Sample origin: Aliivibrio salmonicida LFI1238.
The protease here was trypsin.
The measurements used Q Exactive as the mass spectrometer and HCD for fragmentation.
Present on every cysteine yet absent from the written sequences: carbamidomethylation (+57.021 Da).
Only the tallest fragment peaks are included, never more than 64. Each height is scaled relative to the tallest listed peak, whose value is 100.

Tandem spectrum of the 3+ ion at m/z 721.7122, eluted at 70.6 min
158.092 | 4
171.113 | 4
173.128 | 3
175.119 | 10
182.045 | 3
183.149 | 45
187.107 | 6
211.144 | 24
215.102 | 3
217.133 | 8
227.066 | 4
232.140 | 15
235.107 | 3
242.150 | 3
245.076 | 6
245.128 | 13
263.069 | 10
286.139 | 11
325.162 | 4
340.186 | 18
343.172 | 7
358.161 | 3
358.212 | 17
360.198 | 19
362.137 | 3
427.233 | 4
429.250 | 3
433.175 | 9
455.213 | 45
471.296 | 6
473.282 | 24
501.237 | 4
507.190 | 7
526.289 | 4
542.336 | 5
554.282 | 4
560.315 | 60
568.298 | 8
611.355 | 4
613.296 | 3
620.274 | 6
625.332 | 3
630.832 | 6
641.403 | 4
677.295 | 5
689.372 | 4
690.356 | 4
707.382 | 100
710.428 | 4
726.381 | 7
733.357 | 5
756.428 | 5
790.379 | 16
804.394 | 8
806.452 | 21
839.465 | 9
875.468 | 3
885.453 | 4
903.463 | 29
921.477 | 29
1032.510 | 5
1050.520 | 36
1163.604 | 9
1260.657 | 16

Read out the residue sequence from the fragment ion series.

The uncharged mass of the precursor at m/z 721.7122 (3+) is 2162.115 Da.

y series, reading in from the C-terminus, initial value water plus a proton (19.018):
y1 175.119: +156.101 = R
y2 232.140: +57.021 = G
y3 360.198: +128.058 = Q
y4 473.282: +113.084 = L/I
y5 560.315: +87.033 = S
y6 707.382: +147.067 = F
y7 806.452: +99.070 = V
y8 921.477: +115.025 = D
y9 1050.520: +129.043 = E
y10 1163.604: +113.084 = L/I
y11 1260.657: +97.053 = P
Subtracting the last y ion from MH+: 902.47 = residues left unassigned

Stepping through the b ions from the N-terminus, beginning from a proton (1.007):
b2 171.113: +170.106 = possibly A + V, or G + L/I
b3 286.139: +115.026 = D
b4 433.175: +147.036 = M(+15.99)
b6 677.295: +244.120 = possibly F + P, or L/I + M
b7 790.379: +113.084 = L/I
b8 903.463: +113.084 = L/I

These singly charged ions give only part of the sequence: <gap 170.106>DM(+15.99)<gap 244.120>LLPLEDVFSLQGR. I and L are not distinguished.

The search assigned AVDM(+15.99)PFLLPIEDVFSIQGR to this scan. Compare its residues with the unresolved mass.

The gap of 170.106 is AV, calculated 170.106.
The gap of 244.120 is PF, calculated 244.121.
Peptide mass: 2162.108 Da (calculated).

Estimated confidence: 99%
Peak assignments: y6 707.38, y5 560.32, internal-LP-CO 183.15, internal-PIED 455.21, y9 1050.52, b8 903.46, y8 921.48, internal-LP 211.14, y4 473.28, y7 806.45, y3 360.20, internal-PIE 340.19, internal-PFL 358.21, y11 1260.66, b7 790.38, y2 232.14, internal-PF 245.13, b3 286.14, internal-DM(+15.99) 263.07, y1 175.12, b4 433.18, b8-CH4SO 839.47, y10 1163.60, internal-PF-CO 217.13, internal-DM(+15.99)PF 507.19, b7-CH4SO 726.38, y3-NH3 343.17, internal-PFLL 471.30, internal-VD-CO 187.11, internal-ED 245.08, y11^2 630.83, y9-H2O 1032.51, b6 677.30, y1-NH3 158.09, y6-NH3 690.36, y6-H2O 689.37, b2 171.11, internal-PIEDV 554.28, b8-H2O 885.45, internal-ED-H2O 227.07, internal-FS 235.11, a8 875.47, internal-IED 358.16, internal-VD 215.10, internal-VDM(+15.99) 362.14, internal-IQ 242.15, b6-CH4SO 613.30